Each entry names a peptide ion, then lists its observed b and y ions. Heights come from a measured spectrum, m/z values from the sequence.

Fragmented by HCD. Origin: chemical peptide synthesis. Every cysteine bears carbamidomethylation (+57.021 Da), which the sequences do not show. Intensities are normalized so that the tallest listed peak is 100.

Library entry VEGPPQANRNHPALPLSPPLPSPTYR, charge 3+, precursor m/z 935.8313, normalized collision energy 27
229.12 2 b2
514.28 45 y9++
557.80 2 y10++
600.80 20 b11++
649.32 5 b12++
662.87 9 y12++
684.84 42 b13++
720.37 13 y6
741.38 100 b14++
789.91 4 b15++
803.45 9 y15++
833.45 4 y7
846.45 16 b16++
889.97 18 b17++
930.50 24 y8
938.49 2 b18++
1027.56 56 y9
1043.56 4 b20++
1063.53 2 b10
1114.59 20 y10
1200.59 22 b11
1212.15 4 y22++
1227.67 5 y11
1289.19 4 y24++
1324.73 64 y12
1437.81 7 y13
1481.76 9 b14
1605.90 5 y15
1778.93 4 b17

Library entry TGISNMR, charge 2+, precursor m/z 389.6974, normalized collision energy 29
159.08 15 b2
175.12 11 y1
272.16 1 b3
306.16 4 y2
310.66 3 y5++
420.20 10 y3
507.23 100 y4
620.32 31 y5
677.34 47 y6

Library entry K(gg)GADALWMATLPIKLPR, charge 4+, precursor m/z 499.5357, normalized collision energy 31
175.12 1 y1
272.17 7 y2
300.17 4 b2
362.25 43 y6++
371.20 6 b3
380.57 2 y10+++
385.26 9 y3
418.79 12 y7++
428.72 4 b7++
442.60 3 y11+++
469.31 15 y8++
486.23 7 b4
504.83 81 y9++
513.35 11 y4
557.27 61 b5
570.35 100 y10++
626.43 5 y5
663.39 37 y11++
670.35 90 b6
719.93 2 y12++
723.49 83 y6
836.57 8 y7
856.43 20 b7
937.62 10 y8
1008.66 10 y9

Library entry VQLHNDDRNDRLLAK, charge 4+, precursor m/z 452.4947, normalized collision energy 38
147.11 65 y1
218.15 27 y2
228.13 49 b2
239.15 2 y6+++
300.71 5 y5++
329.20 3 y8+++
331.23 6 y3
341.22 5 b3
367.54 21 y9+++
415.25 4 y7++
443.90 5 y11+++
444.32 6 y4
489.59 84 y12+++
493.30 39 y8++
527.28 10 y13+++
550.81 100 y9++
600.42 16 y5
608.33 15 y10++
665.35 97 y11++
707.35 5 b6
733.88 52 y12++
738.87 3 b12++
790.42 7 y13++
829.49 6 y7

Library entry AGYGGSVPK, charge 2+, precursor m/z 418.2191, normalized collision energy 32
129.07 11 b2
147.11 6 y1
244.17 100 y2
292.13 1 b3
343.23 4 y3
354.19 7 y7++
430.27 2 y4
487.29 12 y5
544.31 69 y6
707.37 10 y7
764.39 14 y8

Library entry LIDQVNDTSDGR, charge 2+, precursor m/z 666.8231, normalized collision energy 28
175.12 4 y1
227.18 38 b2
232.14 26 y2
342.20 16 b3
347.17 4 y3
434.20 12 y4
470.26 15 b4
496.23 3 y9++
535.25 29 y5
553.74 4 y10++
569.33 9 b5
610.28 3 y11++
650.27 22 y6
683.37 1 b6
764.32 100 y7
863.39 49 y8
991.44 19 y9
1106.47 97 y10
1219.55 4 y11